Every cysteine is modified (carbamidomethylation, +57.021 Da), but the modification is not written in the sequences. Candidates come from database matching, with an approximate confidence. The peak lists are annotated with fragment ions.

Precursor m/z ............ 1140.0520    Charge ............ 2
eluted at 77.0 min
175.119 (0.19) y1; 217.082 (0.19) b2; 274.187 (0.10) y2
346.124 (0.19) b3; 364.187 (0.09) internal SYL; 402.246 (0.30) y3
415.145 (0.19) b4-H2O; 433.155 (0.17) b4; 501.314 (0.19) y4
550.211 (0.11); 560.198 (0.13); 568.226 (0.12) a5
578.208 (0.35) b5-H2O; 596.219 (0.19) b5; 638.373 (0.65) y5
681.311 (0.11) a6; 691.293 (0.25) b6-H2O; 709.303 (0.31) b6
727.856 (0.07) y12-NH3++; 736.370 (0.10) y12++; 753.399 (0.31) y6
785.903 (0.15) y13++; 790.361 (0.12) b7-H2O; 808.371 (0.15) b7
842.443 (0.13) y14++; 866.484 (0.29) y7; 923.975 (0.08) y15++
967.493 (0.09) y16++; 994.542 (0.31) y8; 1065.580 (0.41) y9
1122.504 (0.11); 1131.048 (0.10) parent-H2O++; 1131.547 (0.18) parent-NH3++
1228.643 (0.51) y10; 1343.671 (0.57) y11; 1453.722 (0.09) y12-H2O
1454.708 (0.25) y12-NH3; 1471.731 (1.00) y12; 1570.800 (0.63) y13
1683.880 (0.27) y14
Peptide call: SEESYLVQDYAQLDHVQVR 99%
Modified residues: none | Theoretical neutral mass: 2278.0866 Da | Bond coverage: 17 of 18 | Organism: Mus musculus | Precursor neutral mass: 2278.089 Da | Order not fixed by the main ion series: S1-E2

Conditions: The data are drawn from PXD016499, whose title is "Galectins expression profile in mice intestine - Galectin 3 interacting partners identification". Taxon: Mus musculus. Conditions of this sample: strain: C57BL/6; material: jejunum enterocytes. Cleavage enzyme: trypsin. Which fragmentation method? HCD.